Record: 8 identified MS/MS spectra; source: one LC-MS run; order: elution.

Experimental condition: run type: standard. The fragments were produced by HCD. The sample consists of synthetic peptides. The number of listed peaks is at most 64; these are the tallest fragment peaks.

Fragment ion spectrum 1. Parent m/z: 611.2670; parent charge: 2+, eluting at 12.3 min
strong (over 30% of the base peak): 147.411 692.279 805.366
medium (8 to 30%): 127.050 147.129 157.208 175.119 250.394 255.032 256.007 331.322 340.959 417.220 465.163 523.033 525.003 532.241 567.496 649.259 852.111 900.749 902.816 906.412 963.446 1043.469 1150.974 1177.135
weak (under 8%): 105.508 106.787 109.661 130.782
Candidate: GSNGTIC[Carbamidomethyl]DNQR
Match confidence: near certain
Peak assignments:
- y5, 692.279
- y6, 805.366
- y3, 417.220
- y4, 532.241
- y7, 906.412
- y8, 963.446
- y1, 175.119
- b2-H2O, 127.050

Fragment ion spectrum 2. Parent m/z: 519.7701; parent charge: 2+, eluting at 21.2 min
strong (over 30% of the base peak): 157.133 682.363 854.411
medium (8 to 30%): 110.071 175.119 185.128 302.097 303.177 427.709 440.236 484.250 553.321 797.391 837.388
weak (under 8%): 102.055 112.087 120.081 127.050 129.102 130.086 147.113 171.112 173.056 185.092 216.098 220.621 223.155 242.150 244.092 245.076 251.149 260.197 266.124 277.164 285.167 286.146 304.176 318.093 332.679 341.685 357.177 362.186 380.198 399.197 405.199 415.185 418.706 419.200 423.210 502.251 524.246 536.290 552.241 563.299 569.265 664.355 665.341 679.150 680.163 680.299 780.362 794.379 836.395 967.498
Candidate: ALGDELHQR
Match confidence: near certain
Peak assignments:
- y7, 854.411
- a2, 157.133
- y5, 682.363
- y3, 440.236
- y4, 553.321
- b2, 185.128
- y1, 175.119
- y2, 303.177
- y7++, 427.709
- y6, 797.391
- y8++, 484.250
- y7-NH3, 837.388
- immonium H, 110.071
- GDE internal, 302.097
- y5-H2O++, 332.679
- y3-NH3, 423.210
- y5-H2O, 664.355
- y6++, 399.197
- y8, 967.498
- GD internal, 173.056
- y5-NH3, 665.341
- y5++, 341.685
- b3, 242.150
- DE internal, 245.076
- y4++, 277.164
- immonium E, 102.055
- LH internal, 251.149
- y7-H2O, 836.395
- HQ internal, 266.124
- LGDE internal, 415.185
- LG internal, 171.112
- y7-H2O++, 418.706
- y7-NH3++, 419.200
- LH-CO internal, 223.155
- y4-NH3, 536.290
- b4, 357.177
- y6-NH3, 780.362
- y2-H2O, 285.167
- immonium R-NH3, 112.087

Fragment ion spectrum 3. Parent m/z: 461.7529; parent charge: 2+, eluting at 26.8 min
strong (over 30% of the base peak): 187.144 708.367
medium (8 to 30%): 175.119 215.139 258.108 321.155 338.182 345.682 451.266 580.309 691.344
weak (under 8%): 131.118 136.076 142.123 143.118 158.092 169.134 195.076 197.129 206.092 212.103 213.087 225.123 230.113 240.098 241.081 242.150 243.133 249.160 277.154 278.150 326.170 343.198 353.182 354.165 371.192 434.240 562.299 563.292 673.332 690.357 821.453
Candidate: TLQEIYR
Match confidence: near certain
Peak assignments:
- a2, 187.144
- y5, 708.367
- y4, 580.309
- y1, 175.119
- y3, 451.266
- y5-NH3, 691.344
- y2, 338.182
- y5-H2O++, 345.682
- y2-NH3, 321.155
- QE internal, 258.108
- b2, 215.139
- immonium Y, 136.076
- y5-H2O, 690.357
- LQE internal, 371.192
- QE-H2O internal, 240.098
- y1-NH3, 158.092
- LQE-H2O internal, 353.182
- y4-H2O, 562.299
- y3-NH3, 434.240
- QE-CO internal, 230.113
- y6, 821.453
- LQ internal, 242.150
- IY-CO internal, 249.160
- b3-NH3, 326.170
- IY internal, 277.154
- b3, 343.198
- b2-H2O, 197.129
- EI internal, 243.133
- EI-H2O internal, 225.123

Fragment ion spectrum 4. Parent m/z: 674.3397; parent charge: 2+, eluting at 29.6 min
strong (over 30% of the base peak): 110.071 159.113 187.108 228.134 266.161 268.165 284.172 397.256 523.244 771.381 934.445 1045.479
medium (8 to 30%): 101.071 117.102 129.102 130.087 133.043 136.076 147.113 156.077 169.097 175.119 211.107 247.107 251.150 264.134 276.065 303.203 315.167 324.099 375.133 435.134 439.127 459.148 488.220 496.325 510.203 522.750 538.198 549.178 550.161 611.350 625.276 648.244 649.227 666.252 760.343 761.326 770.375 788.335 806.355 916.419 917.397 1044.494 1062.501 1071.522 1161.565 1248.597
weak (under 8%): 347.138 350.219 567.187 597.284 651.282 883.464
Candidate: VSVQYC[Carbamidomethyl]DVLHK
Match confidence: near certain
Peak assignments:
- y2, 284.172
- a2, 159.113
- y7, 934.445
- b2, 187.108
- y2-H2O, 266.161
- immonium H, 110.071
- y3, 397.256
- y6, 771.381
- y8-NH3, 1045.479
- VQ internal, 228.134
- b3-H2O, 268.165
- y8-NH3++, 523.244
- LH internal, 251.150
- y4, 496.325
- immonium Y, 136.076
- YC[Carbamidomethyl]D internal, 439.127
- y5, 611.350
- C[Carbamidomethyl]DV internal, 375.133
- y8-H2O++, 522.750
- y8, 1062.501
- y1, 147.113
- b2-H2O, 169.097
- SVQ internal, 315.167
- immonium Q, 101.071
- YC[Carbamidomethyl]DV internal, 538.198
- y1-H2O, 129.102
- y8-H2O, 1044.494
- y9, 1161.565
- y1-NH3, 130.087
- C[Carbamidomethyl]D internal, 276.065
- C[Carbamidomethyl]DVL internal, 488.220
- immonium C(cam), 133.043
- y10, 1248.597
- YC[Carbamidomethyl] internal, 324.099
- VLH internal, 350.219
- QYC[Carbamidomethyl]D internal, 567.187

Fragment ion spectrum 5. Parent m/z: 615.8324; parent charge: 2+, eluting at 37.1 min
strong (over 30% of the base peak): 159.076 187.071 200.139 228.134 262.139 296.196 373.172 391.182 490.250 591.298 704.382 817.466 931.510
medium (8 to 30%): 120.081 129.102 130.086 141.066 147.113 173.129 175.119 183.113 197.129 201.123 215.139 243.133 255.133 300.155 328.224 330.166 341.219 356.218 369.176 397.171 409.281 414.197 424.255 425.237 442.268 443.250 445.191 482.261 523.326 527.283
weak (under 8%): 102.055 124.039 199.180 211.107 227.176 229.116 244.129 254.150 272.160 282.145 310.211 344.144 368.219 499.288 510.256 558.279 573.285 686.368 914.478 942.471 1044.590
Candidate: GEINIITVEDK
Match confidence: near certain
Peak assignments:
- IN internal, 228.134
- y6, 704.382
- y5, 591.298
- b2, 187.071
- y2, 262.139
- y3-H2O, 373.172
- y3, 391.182
- a2, 159.076
- y4, 490.250
- y8, 931.510
- IN-CO internal, 200.139
- y7, 817.466
- INI internal, 341.219
- b3, 300.155
- y1, 147.113
- IT internal, 215.139
- b4, 414.197
- TV internal, 201.123
- y1-H2O, 129.102
- TV-CO internal, 173.129
- IT-H2O internal, 197.129
- b4-NH3, 397.171
- EI internal, 243.133
- TV-H2O internal, 183.113
- y1-NH3, 130.086
- NIIT internal, 442.268
- TVE internal, 330.166
- b5, 527.283
- TVED internal, 445.191
- IIT internal, 328.224
- ITVE internal, 443.250
- VED internal, 344.144
- y8-NH3, 914.478
- y2-H2O, 244.129
- y6-H2O, 686.368
- IIT-H2O internal, 310.211
- y5-H2O, 573.285
- b5-NH3, 510.256
- a3, 272.160
- y9, 1044.590
- II-CO internal, 199.180
- immonium E, 102.055
- II internal, 227.176
- b3-H2O, 282.145
- a5, 499.288

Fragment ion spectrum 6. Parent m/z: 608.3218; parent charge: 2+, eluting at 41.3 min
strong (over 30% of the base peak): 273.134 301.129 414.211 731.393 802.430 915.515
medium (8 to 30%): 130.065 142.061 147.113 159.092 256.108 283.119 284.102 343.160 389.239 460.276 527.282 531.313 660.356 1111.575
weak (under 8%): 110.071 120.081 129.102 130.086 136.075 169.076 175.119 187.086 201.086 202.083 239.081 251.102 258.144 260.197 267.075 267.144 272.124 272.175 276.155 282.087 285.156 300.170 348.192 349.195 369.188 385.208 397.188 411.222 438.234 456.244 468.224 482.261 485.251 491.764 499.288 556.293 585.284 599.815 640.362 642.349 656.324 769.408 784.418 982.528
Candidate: NWLAAEAALEK
Match confidence: near certain
Peak assignments:
- a2, 273.134
- y8, 802.430
- y9, 915.515
- b2, 301.129
- b3, 414.211
- y7, 731.393
- b2-NH3, 284.102
- immonium W, 159.092
- y5, 531.313
- y3, 389.239
- y6, 660.356
- b2-H2O, 283.119
- y4, 460.276
- y1, 147.113
- AAEA internal, 343.160
- AAE internal, 272.124
- y2, 276.155
- LAAE internal, 385.208
- WL-CO internal, 272.175
- y1-H2O, 129.102
- y2-H2O, 258.144
- b3-NH3, 397.188
- b5, 556.293
- y1-NH3, 130.086
- AE internal, 201.086
- WL internal, 300.170
- b4-NH3, 468.224
- y8-H2O, 784.418
- b4, 485.251
- y6-H2O, 642.349

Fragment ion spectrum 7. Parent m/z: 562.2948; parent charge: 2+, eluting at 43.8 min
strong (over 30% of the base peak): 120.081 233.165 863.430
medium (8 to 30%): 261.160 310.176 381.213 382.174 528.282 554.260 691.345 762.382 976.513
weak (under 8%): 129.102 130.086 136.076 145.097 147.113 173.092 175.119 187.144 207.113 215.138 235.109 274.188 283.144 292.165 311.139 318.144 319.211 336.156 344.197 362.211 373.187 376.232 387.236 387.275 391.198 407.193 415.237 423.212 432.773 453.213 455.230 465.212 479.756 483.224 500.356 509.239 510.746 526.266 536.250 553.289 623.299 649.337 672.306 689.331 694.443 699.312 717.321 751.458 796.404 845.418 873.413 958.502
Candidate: FLTAYFAYK
Match confidence: near certain
Peak assignments:
- a2, 233.165
- y7, 863.430
- immonium F, 120.081
- b2, 261.160
- y5, 691.345
- y6, 762.382
- y2, 310.176
- y3, 381.213
- y4, 528.282
- y8, 976.513
- AYF internal, 382.174
- TAY internal, 336.156
- immonium Y, 136.076
- y8-H2O++, 479.756
- precursor-H2O++, 553.289
- y1, 147.113
- TAYF internal, 483.224
- AYFA internal, 453.213
- y1-H2O, 129.102
- b3-H2O, 344.197
- y8-H2O, 958.502
- b3, 362.211
- TA-CO internal, 145.097
- TA internal, 173.092
- YF internal, 311.139
- y7-H2O++, 423.212
- y1-NH3, 130.086
- y7-H2O, 845.418
- LT internal, 215.138
- y2-H2O, 292.165
- YF-CO internal, 283.144
- b4-H2O, 415.237
- b7-H2O, 796.404
- TAY-H2O internal, 318.144
- LT-CO internal, 187.144
- AY internal, 235.109
- AY-CO internal, 207.113

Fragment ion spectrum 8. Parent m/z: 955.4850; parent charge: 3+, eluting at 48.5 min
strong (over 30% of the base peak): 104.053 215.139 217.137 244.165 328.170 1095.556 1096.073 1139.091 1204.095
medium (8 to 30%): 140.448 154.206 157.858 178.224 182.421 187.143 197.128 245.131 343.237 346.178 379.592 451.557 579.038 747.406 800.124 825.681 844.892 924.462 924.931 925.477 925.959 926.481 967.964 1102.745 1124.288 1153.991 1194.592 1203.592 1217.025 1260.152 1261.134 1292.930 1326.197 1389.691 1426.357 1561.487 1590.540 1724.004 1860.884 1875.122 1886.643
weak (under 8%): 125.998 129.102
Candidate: LTMLESPLEGISHYHINLDETQVPK
Match confidence: very likely
Peak assignments:
- y2, 244.165
- b3-H2O, 328.170
- y20++, 1139.091
- y21++ M+1, 1204.095
- y19++, 1095.556
- b2, 215.139
- immonium M, 104.053
- ML-CO internal, 217.137
- ML internal, 245.131
- b3, 346.178
- b2-H2O, 197.128
- y21++, 1203.592
- y3, 343.237
- y21-H2O++, 1194.592
- y22++, 1260.152
- a2, 187.143
- y16++, 925.959
- y1-H2O, 129.102